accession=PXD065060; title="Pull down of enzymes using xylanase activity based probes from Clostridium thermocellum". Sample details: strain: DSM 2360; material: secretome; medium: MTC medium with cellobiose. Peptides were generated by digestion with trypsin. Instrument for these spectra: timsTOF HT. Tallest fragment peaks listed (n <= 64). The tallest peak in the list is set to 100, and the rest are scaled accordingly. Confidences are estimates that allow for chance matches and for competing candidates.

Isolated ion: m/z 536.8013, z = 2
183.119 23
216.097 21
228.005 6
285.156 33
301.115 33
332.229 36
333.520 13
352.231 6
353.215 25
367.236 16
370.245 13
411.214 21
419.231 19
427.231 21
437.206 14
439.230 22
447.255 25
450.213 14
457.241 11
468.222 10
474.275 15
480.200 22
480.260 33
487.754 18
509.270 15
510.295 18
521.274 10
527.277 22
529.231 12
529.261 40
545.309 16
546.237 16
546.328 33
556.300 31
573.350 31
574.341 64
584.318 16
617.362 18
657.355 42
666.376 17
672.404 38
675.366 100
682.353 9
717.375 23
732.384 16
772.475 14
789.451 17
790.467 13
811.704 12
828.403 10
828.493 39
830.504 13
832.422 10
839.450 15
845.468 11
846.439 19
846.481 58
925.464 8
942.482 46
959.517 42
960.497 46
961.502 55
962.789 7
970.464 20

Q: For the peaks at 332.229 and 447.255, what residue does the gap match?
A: Spacing 115.026 -> aspartate (D), residue mass 115.027.

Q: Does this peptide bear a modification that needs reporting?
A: No, nothing to report.

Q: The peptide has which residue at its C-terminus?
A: Lysine, i.e. K.

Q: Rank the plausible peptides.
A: {"LNGIEVDGKK": 0.99}

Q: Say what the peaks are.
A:
m/z 332.229: y(3)
m/z 447.255: y(4)
m/z 546.328: y(5)
m/z 675.366: y(6)
m/z 845.468: y(8)
m/z 959.517: y(9)
m/z 480.260: y(9)²⁺
m/z 285.156: b(3)
m/z 527.277: b(5)
m/z 657.355: y(6)-H2O
m/z 942.482: y(9)-NH3
m/z 509.270: b(5)-H2O

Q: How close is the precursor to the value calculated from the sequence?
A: Calculation gives m/z 536.8035, hence an error of -4.1 ppm.

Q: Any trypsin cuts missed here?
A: Yes, 1; the enzyme did not cut after K9.